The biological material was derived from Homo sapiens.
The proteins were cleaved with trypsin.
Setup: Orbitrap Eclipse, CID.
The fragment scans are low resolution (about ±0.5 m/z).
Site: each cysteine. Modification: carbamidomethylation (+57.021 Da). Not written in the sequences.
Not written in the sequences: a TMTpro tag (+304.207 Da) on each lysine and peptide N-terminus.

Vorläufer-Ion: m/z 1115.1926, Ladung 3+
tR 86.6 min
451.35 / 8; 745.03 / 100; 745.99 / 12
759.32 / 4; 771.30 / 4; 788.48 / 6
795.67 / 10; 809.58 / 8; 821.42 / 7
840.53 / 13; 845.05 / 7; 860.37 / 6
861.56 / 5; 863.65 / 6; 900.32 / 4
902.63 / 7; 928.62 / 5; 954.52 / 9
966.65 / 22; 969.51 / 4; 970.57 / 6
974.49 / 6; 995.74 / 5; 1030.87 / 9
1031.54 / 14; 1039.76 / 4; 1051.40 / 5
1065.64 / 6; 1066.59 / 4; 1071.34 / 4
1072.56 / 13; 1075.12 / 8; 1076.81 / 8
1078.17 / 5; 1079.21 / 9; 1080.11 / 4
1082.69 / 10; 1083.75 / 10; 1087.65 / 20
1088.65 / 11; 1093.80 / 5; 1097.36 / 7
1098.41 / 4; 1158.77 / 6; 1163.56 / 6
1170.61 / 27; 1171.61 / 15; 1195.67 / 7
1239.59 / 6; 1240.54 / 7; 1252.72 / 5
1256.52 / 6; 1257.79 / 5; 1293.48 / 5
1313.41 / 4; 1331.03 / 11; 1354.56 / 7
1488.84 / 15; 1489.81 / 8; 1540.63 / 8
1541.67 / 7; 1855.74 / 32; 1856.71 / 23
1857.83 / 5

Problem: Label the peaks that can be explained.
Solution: 745.03 [y10^2]; 1855.74 [b12]; 1856.71 [b12 M+1]; 1488.84 [y10]; 840.53 [y4]; 1082.69 [y6]; 954.52 [y5]; 1540.63 [b10]; 451.35 [y1]; 1075.12 [b15^2]; 1489.81 [y10 M+1]; 809.58 [y11^2]; 1195.67 [y7]; 902.63 [y12^2]; 1354.56 [b8]; 1541.67 [b10 M+1]; 1239.59 [b7]; 1065.64 [y6-NH3]; 995.74 [y14^2]; 1252.72 [b18^2]; 928.62 [b12^2]; 1066.59 [y6-NH3 M+1]

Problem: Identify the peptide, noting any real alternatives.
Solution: EDWDEEMDGEWEPPVIQNPEYK - confident